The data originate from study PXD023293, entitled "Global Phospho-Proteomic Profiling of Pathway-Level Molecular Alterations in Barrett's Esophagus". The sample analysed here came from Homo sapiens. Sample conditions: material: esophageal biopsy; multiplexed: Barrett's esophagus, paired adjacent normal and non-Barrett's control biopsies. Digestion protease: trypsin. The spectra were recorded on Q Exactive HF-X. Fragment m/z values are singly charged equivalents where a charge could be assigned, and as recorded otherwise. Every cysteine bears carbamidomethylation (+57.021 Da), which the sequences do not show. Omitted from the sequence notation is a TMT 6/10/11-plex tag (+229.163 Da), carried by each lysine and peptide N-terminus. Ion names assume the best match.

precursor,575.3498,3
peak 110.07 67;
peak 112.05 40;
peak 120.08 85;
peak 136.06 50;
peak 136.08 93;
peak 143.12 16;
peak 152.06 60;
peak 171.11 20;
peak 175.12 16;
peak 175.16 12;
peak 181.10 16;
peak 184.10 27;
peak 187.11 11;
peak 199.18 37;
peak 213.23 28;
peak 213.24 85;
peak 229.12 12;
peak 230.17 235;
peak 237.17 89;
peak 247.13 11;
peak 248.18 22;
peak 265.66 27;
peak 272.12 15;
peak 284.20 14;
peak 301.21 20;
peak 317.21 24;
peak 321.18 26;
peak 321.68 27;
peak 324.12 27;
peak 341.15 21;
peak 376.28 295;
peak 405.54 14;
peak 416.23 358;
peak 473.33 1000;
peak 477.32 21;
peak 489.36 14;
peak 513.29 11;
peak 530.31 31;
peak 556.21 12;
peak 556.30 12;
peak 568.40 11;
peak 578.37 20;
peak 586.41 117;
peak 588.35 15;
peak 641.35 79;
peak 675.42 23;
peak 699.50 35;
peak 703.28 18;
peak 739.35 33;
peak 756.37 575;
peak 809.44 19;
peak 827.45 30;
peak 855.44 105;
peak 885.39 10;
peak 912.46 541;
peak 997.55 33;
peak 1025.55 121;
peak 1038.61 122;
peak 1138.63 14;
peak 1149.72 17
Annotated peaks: 376.28 -> y1, 473.33 -> y2, 237.17 -> y2(2+), 586.41 -> y3, 699.50 -> y4, 301.21 -> b1, 416.23 -> b2, 513.29 -> b3, 641.35 -> b4, 756.37 -> b5, 855.44 -> b6, 912.46 -> b7, 1025.55 -> b8, 1138.63 -> b9, 568.40 -> y3-H2O, 739.35 -> b5-NH3, 827.45 -> a6, 997.55 -> a8, 143.12 -> internal GL-CO, 171.11 -> internal GL, 272.12 -> internal DVG, 284.20 -> internal GLL, 341.15 -> internal DPQ, 230.17 -> whole tag
Shortlist:
#1 ADPQDVGLLLPK, 0.99
Mods: only the fixed ones; Chemical formula: C73[13C]8H136N16[15N]2O22; Explained intensity: 77%; Cleavages seen: 11 of 11; Stretches of unproven order: none